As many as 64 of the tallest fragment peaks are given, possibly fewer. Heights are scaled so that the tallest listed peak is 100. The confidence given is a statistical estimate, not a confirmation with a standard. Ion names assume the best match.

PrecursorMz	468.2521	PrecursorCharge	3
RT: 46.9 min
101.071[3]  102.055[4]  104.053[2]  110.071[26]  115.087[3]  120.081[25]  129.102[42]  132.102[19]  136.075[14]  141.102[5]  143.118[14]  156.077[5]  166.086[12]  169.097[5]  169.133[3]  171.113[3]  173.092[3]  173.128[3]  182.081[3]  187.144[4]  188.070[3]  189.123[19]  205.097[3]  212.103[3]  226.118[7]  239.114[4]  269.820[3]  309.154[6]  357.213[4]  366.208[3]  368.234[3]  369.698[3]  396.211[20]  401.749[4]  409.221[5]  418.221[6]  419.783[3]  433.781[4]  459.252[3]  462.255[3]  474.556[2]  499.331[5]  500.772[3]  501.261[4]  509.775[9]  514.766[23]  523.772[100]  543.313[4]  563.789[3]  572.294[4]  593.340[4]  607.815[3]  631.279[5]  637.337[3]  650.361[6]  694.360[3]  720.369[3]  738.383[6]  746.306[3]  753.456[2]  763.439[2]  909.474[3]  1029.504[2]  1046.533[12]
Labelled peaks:
102.055,imm(E)
110.071,imm(H)
132.102,y1
141.102,internal PA-CO
169.097,internal PA
171.113,y2-H2O
189.123,y2
212.103,internal PN
226.118,internal PAG
239.114,b2
309.154,internal PPN
357.213,y4
369.698,b6²⁺
409.221,b7-H2O²⁺
418.221,b7²⁺
462.255,precursor-H2O³⁺
514.766,b9-H2O²⁺
523.772,b9²⁺
563.789,b10-NH3²⁺
572.294,b10²⁺
607.815,b11²⁺
637.337,b5
720.369,b6-H2O
738.383,b6
1029.504,b9-NH3
1046.533,b9
Best match: HTIRETPPNPAGL - firm, 99%
Formula: C61H99N19O19 | Calculated monoisotopic mass: 1401.7365 Da | Precursor error: -1.4 ppm | Intensity explained: 54% | Bonds covered: 8 of 12 | Protein match: WD repeat domain phosphoinositide-interacting protein 2 (WIPI2, Q9Y4P8) | Location: 149-161 | Protein's organism: Homo sapiens | Order not shown by the fragments: H1-T2, I3-E5, P8-N9

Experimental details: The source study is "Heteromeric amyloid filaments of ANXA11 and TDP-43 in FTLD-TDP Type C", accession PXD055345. Taxonomy: Homo sapiens. Conditions of this sample: material: prefrontal cortex, sarkosyl-insoluble filament extract; clinical group: FTLD-TDP type C; extract: sarkosyl-insoluble, chymotrypsin digest; fraction: 4. Digested with chymotrypsin. Instrument: Q Exactive Plus, HCD.